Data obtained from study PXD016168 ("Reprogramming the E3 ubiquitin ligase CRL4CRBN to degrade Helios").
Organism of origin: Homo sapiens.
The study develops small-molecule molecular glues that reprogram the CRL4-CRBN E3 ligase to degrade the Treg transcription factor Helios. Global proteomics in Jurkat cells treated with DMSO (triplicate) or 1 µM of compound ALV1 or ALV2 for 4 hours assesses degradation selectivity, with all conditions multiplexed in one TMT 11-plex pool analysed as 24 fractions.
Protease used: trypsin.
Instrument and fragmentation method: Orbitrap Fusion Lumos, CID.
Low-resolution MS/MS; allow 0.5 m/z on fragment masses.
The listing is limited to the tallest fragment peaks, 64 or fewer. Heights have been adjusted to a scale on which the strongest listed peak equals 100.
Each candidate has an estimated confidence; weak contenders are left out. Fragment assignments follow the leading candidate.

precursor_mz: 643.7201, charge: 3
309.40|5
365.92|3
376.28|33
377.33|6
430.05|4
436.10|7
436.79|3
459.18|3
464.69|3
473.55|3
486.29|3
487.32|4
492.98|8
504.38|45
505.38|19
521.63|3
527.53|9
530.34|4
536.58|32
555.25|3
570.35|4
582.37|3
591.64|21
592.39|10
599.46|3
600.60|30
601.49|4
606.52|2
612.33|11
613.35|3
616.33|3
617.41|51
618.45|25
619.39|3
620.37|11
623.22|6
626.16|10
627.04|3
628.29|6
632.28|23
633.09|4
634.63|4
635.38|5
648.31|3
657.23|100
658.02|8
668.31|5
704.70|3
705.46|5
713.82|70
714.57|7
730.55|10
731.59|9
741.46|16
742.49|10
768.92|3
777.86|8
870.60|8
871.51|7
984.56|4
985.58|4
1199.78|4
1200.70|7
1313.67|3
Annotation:
376.28 y(1)+ +K(+229.16)
504.38 y(2)+ +Q
617.41 y(3)+ +I
730.55 y(4)+ +I
365.92 y(4)++
473.55 y(6)++ +SQ
530.34 y(7)++ +N
741.46 b(5)+
870.60 b(6)+ +E
984.56 b(7)+ +N
492.98 b(7)++
536.58 b(8)++ +S
1199.78 b(9)+ +Q
600.60 b(9)++
657.23 b(10)++ +I
713.82 b(11)++ +I
487.32 y(2)-NH3+
599.46 y(3)-H2O+
527.53 b(8)-H2O++
591.64 b(9)-H2O++
377.33 y(1)+ isotope
505.38 y(2)+ isotope
618.45 y(3)+ isotope
Peptide candidates: {"(+229.16)-IADVIENSQIIQK(+229.16)": "very high"}
Error: +1.9 ppm
Share of listed intensity explained: 69%
Backbone bonds with an ion: 8 of 12
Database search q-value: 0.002
Source protein: Exosome complex component RRP43 (EXOSC8, Q96B26)
Observed mass: 1928.138 Da
Residues whose order the peaks leave open: I1-I5